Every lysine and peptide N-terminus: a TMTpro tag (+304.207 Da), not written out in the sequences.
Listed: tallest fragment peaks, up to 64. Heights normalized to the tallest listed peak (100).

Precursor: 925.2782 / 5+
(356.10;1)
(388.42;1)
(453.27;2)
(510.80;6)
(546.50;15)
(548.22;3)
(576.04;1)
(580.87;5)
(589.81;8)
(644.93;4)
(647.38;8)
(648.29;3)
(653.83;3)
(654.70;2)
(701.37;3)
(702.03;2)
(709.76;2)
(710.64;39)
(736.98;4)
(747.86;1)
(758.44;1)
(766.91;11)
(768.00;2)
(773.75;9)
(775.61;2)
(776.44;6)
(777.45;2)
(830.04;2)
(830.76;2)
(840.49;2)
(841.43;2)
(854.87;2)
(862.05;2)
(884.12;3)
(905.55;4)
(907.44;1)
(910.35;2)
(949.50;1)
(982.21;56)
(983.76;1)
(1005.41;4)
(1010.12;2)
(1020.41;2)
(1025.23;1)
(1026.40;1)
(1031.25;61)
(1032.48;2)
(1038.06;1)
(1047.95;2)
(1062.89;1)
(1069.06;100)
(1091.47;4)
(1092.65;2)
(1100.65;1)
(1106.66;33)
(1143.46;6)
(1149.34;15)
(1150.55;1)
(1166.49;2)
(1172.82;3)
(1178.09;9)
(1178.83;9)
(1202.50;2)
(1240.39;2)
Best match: AGDVEEDASQLIFPKEFETAETLLNSEVHM[Oxidation]LLEHR
Assignment confidence: near certain
Modifications: oxidation on M30
Molecular formula: C191[13C]14H323N47[15N]4O67S
Theoretical neutral mass: 4621.3507 Da
Protein match: DNA-directed RNA polymerase II subunit RPB4 (Polr2d, Q9D7M8)
Species: Mus musculus
Order taken from the database: A1-D3, P14-R35
Peak identities:
  982.21 y22+++
  1031.25 y23+++
  1106.66 y25+++
  1149.34 y26+++
  1178.09 y27+++
  548.22 b3
  647.38 b4
  776.44 b5
  905.55 b6
  1020.41 b7
  1091.47 b8
  546.50 b8++
  1178.83 b9
  589.81 b9++
  710.64 b11++
  766.91 b12++
  1069.06 y24+++ or y18++
  648.29 b4 13C
  777.45 b5 13C
  1092.65 b8 13C

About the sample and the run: The material is from Mus musculus. Digestion protease: trypsin. Setup: Orbitrap Fusion Lumos, CID. MS2 resolution: low (0.5 m/z tolerance).